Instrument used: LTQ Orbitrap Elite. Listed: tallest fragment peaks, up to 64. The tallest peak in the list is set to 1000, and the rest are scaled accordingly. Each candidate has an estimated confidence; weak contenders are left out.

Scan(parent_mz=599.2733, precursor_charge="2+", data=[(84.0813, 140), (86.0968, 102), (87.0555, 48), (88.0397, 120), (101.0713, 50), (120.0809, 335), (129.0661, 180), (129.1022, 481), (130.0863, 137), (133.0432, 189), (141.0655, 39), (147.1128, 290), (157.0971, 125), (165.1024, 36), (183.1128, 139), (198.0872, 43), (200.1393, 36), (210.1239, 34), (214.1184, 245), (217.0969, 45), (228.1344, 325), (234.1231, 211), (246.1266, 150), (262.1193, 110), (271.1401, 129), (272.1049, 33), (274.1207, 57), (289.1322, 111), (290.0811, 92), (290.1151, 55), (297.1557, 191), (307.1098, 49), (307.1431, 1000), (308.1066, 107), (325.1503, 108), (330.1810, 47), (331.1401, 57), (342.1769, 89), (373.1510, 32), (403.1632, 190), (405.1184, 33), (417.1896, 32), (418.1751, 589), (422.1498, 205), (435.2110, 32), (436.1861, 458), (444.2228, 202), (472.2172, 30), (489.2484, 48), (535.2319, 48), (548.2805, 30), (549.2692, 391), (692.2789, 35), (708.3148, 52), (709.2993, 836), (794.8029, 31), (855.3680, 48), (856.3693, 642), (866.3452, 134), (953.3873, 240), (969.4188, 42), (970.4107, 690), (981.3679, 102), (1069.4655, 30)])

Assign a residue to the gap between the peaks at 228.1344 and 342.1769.
Gap 114.0425: asparagine (N), residue mass 114.0429.

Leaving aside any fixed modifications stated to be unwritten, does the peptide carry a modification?
Yes, this peptide carries carbamidomethylation on C6, deamidation on Q8 and carbamidomethylation on C9.

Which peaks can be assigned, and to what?
immonium K-NH3: 84.0813
immonium L/I: 86.0968
immonium N: 87.0555
a2+: 101.0713
immonium F: 120.0809
b2+: 129.0661
y1-H2O+: 129.1022
y1-NH3+: 130.0863
immonium C(cam): 133.0432
y1+: 147.1128
GV internal: 157.0971
a3+: 200.1393
b3-H2O+: 210.1239
VN internal: 214.1184
b3+: 228.1344
NF-CO internal: 234.1231
C(cam)I-CO internal: 246.1266
NF internal: 262.1193
GVN internal: 271.1401
C(cam)I internal: 274.1207
y2-H2O+: 289.1322
Q(deam)C(cam) internal: 290.0811
y2-NH3+: 290.1151
y2+: 307.1431
FC(cam) internal: 308.1066
b4-NH3+: 325.1503
b4+: 342.1769
C(cam)IQ(deam) internal: 403.1632
y3-H2O+: 418.1751
NFC(cam) internal: 422.1498
y3+: 436.1861
b5-NH3+: 472.2172
b5+: 489.2484
NFC(cam)I internal: 535.2319
y4+: 549.2692
y5-NH3+: 692.2789
y5+: 709.2993
y6+: 856.3693
y7-NH3+: 953.3873
y7+: 970.4107

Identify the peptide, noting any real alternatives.
AGVNFC(cam)IQ(deam)C(cam)K (confident)

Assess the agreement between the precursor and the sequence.
m/z (calc) = 599.2732; error = +0.2 ppm.

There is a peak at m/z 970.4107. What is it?
The ion observed at m/z 970.4107 is y7+. It represents the last 7 residues (NFCIQCK), charge 1+.

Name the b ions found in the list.
b2, b3, b4 and b5.

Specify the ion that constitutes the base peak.
m/z 307.1431, ion y2+, the last 2 residues (CK), charge 1+.